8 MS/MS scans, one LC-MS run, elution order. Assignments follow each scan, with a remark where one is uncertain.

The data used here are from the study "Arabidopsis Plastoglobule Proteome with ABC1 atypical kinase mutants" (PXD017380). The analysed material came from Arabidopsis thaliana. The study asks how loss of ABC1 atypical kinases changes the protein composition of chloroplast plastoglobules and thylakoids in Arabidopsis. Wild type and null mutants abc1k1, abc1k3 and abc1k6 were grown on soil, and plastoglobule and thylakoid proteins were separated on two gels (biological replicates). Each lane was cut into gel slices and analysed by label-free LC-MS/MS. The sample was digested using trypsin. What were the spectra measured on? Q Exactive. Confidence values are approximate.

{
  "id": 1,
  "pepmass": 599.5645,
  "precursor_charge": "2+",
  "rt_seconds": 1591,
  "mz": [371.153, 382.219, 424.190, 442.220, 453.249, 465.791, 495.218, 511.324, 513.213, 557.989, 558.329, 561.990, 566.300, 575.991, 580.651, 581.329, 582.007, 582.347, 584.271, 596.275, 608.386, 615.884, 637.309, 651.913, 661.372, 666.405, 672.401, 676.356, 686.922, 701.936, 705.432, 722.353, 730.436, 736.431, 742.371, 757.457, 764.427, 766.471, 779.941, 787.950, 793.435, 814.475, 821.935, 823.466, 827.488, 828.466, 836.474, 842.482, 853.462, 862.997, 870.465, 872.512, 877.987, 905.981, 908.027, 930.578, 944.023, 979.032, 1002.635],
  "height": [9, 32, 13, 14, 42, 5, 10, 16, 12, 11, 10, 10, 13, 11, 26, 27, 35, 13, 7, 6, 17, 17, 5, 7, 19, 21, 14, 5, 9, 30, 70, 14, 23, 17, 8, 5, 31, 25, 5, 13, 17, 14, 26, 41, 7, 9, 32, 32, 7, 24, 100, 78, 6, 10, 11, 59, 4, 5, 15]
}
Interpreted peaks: no ion series assigned
First choice: no confident match

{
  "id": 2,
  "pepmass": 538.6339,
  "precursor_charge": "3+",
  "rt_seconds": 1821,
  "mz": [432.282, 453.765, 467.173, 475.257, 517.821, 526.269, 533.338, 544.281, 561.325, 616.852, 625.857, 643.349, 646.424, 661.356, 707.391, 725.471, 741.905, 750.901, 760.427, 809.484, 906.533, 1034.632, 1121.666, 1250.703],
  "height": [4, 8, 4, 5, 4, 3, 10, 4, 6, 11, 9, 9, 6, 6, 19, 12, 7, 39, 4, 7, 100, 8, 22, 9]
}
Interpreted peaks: 906.53 (y8); 750.90 (y13²⁺); 1121.67 (y10); 707.39 (y12²⁺); 616.85 (y11-H2O²⁺); 533.34 (y5); 625.86 (y11²⁺); 1250.70 (y11); 1034.63 (y9); 453.77 (y8²⁺); 809.48 (y7); 741.91 (y13-H2O²⁺); 646.42 (y6); 661.36 (internal PYITSV); 561.33 (y10²⁺); 475.26 (internal PYIT); 432.28 (y4); 517.82 (y9²⁺)
First choice: ISYESKPYITSVVK
Certainty: high
Matched intensity: 88%
Backbone bonds with an ion: 10 of 13

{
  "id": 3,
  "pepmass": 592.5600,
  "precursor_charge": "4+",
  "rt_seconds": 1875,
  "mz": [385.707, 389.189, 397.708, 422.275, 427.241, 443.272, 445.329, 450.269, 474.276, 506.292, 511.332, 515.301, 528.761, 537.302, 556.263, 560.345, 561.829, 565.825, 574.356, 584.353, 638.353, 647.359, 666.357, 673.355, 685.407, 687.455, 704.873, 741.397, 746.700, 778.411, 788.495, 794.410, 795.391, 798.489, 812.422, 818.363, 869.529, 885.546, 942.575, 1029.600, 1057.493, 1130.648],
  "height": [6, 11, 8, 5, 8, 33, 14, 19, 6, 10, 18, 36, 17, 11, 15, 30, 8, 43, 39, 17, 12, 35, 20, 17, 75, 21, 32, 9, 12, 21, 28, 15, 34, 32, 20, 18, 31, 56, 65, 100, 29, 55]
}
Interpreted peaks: 1029.60 (y10); 942.58 (y9); 885.55 (y8); 1130.65 (y11); 565.83 (y11²⁺); 574.36 (y5); 515.30 (y10²⁺); 647.36 (y12²⁺); 795.39 (b7-NH3); 443.27 (y8²⁺); 704.87 (y13²⁺); 1057.49 (b9-NH3); 788.50 (y7); 687.46 (y6); 778.41 (y14²⁺); 666.36 (b6-NH3); 812.42 (b7); 450.27 (b4-NH3); 528.76 (b9-H2O²⁺); 556.26 (internal PISEE); 794.41 (b7-H2O); 638.35 (y12-H2O²⁺); 537.30 (b5-NH3); 506.29 (y10-H2O²⁺); 397.71 (b7-H2O²⁺)
First choice: QKPISEEFDYTSGPTIEVAKK
Certainty: fairly high
Matched intensity: 71%
Backbone bonds with an ion: 10 of 20

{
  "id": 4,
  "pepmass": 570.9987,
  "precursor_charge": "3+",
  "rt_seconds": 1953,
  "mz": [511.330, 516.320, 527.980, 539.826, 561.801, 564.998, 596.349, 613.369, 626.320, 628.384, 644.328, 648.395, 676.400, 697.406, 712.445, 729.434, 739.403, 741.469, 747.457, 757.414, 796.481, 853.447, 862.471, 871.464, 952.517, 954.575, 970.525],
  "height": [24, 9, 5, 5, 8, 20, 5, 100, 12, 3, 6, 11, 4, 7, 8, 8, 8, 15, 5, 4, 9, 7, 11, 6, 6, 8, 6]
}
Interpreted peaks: 613.37 (y5); 565.00 (p-H2O³⁺); 741.47 (y6); 626.32 (b6-H2O); 648.40 (y11²⁺); 516.32 (y4); 954.58 (y8); 712.45 (y12²⁺); 739.40 (b7-H2O); 853.45 (b8-H2O); 871.46 (b8); 644.33 (b6); 970.53 (b9); 952.52 (b9-H2O); 596.35 (y5-NH3); 757.41 (b7)
First choice: ESAKDIINVKPLIDR
Certainty: high
Matched intensity: 72%
Backbone bonds with an ion: 8 of 14

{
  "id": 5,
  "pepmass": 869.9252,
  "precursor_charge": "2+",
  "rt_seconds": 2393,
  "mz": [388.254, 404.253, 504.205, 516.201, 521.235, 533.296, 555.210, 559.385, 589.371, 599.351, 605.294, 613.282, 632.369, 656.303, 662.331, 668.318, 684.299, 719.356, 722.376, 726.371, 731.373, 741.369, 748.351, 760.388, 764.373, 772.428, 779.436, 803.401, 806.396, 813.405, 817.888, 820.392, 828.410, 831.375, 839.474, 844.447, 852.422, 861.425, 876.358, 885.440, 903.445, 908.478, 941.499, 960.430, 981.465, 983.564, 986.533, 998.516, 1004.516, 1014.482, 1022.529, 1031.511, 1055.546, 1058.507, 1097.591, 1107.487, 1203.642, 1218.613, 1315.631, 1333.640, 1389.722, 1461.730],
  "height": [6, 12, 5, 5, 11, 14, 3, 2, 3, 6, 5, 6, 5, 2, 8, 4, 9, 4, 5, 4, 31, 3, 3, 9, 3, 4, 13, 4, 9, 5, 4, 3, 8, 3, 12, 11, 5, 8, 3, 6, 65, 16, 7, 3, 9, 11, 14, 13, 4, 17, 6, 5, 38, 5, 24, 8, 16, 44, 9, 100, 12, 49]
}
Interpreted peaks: 1333.64 (y11); 1461.73 (y12); 1218.61 (y10); 1055.55 (y9); 731.37 (y12²⁺); 908.48 (y8); 533.30 (y5); 779.44 (y7); 404.25 (y4); 521.24 (b4); 684.30 (b5); 1315.63 (y11-H2O); 1107.49 (b8); 632.37 (y6); 831.38 (b6); 555.21 (internal DYFE)
First choice: NYKDYFEFVEGSIK
Certainty: high
Matched intensity: 49%
Backbone bonds with an ion: 9 of 13
Apparently also in the isolation window: SKPETGEVIGVFESLQPSDTDLGAK [z=3] - 806.40 (y8); 828.41 (b8); 903.45 (y9); 941.50 (b9); 998.52 (b10); 1031.51 (y10); 1097.59 (b11)

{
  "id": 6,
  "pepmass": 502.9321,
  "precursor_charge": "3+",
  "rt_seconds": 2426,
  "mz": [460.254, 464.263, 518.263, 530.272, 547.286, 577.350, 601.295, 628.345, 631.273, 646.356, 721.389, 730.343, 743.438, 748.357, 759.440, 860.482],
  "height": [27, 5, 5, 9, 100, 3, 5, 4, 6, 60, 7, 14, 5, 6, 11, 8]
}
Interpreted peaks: 547.29 (y5); 646.36 (y6); 460.25 (y4); 730.34 (b7-H2O); 759.44 (y7); 860.48 (y8); 748.36 (b7); 518.26 (b5); 628.35 (y6-H2O)
First choice: VEAFAETLVSGLDR
Certainty: fairly high
Matched intensity: 86%
Backbone bonds with an ion: 6 of 13
Organism: Arabidopsis thaliana

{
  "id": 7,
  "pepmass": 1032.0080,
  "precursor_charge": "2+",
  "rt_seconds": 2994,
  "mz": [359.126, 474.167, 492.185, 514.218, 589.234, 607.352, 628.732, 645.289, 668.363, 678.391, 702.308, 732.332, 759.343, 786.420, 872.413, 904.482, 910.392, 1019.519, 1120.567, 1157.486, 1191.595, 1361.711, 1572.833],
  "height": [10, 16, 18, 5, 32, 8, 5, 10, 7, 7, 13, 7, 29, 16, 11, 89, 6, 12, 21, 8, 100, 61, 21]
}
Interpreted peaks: no ion series assigned
First choice: none found

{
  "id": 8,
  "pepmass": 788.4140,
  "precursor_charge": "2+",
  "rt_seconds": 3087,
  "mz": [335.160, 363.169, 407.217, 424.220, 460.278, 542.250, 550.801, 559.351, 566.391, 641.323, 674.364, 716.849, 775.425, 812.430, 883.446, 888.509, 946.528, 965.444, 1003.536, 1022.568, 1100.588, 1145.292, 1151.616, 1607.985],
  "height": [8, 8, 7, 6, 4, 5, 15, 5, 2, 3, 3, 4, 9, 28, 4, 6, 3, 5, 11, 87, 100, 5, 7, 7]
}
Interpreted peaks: no ion series assigned
First choice: no confident match